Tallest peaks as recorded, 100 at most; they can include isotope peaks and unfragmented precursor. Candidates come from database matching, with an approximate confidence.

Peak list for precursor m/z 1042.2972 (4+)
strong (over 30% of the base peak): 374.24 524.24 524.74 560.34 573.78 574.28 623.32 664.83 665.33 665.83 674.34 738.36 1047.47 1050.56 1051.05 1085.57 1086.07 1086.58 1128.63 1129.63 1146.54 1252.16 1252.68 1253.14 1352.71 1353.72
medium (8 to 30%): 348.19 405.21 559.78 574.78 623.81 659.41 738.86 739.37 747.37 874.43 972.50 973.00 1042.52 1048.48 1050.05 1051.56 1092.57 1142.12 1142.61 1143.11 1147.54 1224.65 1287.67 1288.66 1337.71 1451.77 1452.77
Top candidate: SEC[Carbamidomethyl]TKAEQLVVTFVAGYIAGVFC[Carbamidomethyl]AIVSHPADSVVSVLNK (highly likely, 90%)
Modified residues: carbamidomethylation on C3 and carbamidomethylation on C23
Molecular formula: C186H297N47O57S2
Monoisotopic mass: 4165.1228 Da
Precursor error: +8.9 ppm
Share of listed intensity explained: 77%
Bond coverage: 15 of 38
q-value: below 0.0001
Source protein: Solute carrier family 25 member 3 (Slc25a3, Q8VEM8)
Protein positions: 250-288
Species: Mus musculus
Order taken from the database: S1-L9, T12-F13, G16-Y17, G20-I25, S27-H28, P29-V33, S35-V36, L37-K39
Annotation: int(VTF) 348.19, y3 374.24, int(AGYI) 405.21, b9++ 524.24, b9++ isotope 524.74, y5 560.34, b10++ 573.78, b10++ isotope 574.28, b10++ 2nd isotope 574.78, b11++ 623.32, b11++ isotope 623.81, y6 659.41, b12-H2O++ 664.83, b12-NH3++ 665.33, b12-NH3++ isotope 665.83, b13-H2O++ 738.36, b13-H2O++ isotope 738.86, b13-H2O++ 2nd isotope 739.37, b13++ 747.37, b9 1047.47, b9 isotope 1048.48, y20++ 1050.05, y21++ 1085.57, y21++ isotope 1086.07, y21++ 2nd isotope 1086.58, y11 1128.63, y11 isotope 1129.63, y22++ 1142.12, y22++ isotope 1142.61, y22++ 2nd isotope 1143.11, b10 1146.54, b10 isotope 1147.54, y24++ 1252.16, y25++ 1287.67, y13 1352.71, y13 isotope 1353.72, y14 1451.77, y14 isotope 1452.77

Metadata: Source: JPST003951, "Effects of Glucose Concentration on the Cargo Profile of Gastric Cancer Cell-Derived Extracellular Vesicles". Sample organism: Mus musculus. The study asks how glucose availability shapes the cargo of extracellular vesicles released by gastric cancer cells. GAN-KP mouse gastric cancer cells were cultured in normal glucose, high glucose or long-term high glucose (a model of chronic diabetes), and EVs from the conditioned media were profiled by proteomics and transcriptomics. Recorded for this sample: strain: GAN-KP gastric cancer cells; material: extracellular vesicles from conditioned medium. Proteins were digested with trypsin. For these measurements the instrument was Q Exactive.